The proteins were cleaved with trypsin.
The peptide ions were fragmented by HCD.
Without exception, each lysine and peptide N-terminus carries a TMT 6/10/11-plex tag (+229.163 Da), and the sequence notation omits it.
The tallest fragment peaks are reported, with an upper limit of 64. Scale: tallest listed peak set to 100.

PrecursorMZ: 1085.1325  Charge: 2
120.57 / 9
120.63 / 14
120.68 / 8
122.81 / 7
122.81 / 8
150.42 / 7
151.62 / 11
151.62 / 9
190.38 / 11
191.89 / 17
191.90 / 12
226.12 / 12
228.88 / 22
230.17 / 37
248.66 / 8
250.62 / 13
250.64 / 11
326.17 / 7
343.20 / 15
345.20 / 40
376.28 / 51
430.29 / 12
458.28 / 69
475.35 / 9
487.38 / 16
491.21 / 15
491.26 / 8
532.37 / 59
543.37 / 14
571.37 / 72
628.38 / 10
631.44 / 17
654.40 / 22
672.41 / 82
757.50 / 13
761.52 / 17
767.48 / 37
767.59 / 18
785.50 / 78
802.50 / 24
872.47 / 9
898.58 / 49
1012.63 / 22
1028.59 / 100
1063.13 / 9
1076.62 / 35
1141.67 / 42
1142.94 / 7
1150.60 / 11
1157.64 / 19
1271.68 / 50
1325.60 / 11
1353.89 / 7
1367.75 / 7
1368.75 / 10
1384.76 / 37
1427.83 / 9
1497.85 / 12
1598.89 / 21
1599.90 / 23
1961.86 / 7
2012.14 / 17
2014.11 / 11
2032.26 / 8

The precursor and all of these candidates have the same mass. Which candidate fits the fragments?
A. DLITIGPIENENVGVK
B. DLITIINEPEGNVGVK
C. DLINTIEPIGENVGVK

B - DLITIINEPEGNVGVK.

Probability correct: 0.99
What each peak is:
| m/z | ion |
|---|---|
| 230.17 | intact tag |
| 345.20 | b1+ |
| 376.28 | y1+ |
| 430.29 | a2+ |
| 458.28 | b2+ |
| 475.35 | y2+ |
| 532.37 | y3+ |
| 543.37 | a3+ |
| 571.37 | b3+ |
| 631.44 | y4+ |
| 654.40 | b4-H2O+ |
| 672.41 | b4+ |
| 757.50 | a5+ |
| 767.48 | b5-H2O+ |
| 785.50 | b5+ |
| 802.50 | y6+ |
| 898.58 | b6+ |
| 1012.63 | b7+ |
| 1028.59 | y8+ |
| 1076.62 | parent-NH3++ |
| 1141.67 | b8+ |
| 1157.64 | y9+ |
| 1271.68 | y10+ |
| 1384.76 | y11+ |
| 1497.85 | y12+ |
| 1598.89 | y13+ |
| 1599.90 | y13+ isotope |